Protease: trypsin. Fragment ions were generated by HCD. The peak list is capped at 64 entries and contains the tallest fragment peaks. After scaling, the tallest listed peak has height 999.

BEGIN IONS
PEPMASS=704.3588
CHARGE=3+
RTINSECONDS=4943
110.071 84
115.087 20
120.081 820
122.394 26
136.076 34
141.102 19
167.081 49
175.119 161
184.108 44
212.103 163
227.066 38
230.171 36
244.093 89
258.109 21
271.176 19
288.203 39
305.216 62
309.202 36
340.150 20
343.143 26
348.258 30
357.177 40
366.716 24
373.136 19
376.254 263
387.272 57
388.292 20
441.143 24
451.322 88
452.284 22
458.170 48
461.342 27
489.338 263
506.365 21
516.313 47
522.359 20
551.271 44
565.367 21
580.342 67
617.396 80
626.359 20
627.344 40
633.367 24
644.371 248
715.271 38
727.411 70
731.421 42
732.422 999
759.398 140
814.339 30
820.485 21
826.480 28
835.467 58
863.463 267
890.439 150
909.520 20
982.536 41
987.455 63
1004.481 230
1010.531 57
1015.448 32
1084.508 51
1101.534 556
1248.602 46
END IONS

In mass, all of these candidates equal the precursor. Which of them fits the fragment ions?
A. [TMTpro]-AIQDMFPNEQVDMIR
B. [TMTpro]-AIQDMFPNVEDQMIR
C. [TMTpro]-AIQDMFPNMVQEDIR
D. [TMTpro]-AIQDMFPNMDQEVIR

Answer: D

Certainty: 99%
Peak labels: 175.119 = y1, 288.203 = y2, 387.272 = y3, 516.313 = y4, 644.371 = y5, 759.398 = y6, 890.439 = y7, 1004.481 = y8, 1101.534 = y9, 551.271 = y9^2, 1248.602 = y10, 376.254 = b1, 489.338 = b2, 617.396 = b3, 732.422 = b4, 863.463 = b5, 1010.531 = b6, 271.176 = y2-NH3, 626.359 = y5-H2O, 627.344 = y5-NH3, 987.455 = y8-NH3, 1084.508 = y9-NH3, 348.258 = a1, 461.342 = a2, 835.467 = a5, 982.536 = a6, 184.108 = int(PN-CO), 212.103 = int(PN), 244.093 = int(QD), 258.109 = int(QE), 343.143 = int(PNM), 357.177 = int(IQD), 373.136 = int(DQE), 458.170 = int(PNMD), 715.271 = int(PNMDQE), 120.081 = immonium F, 305.216 = tag ion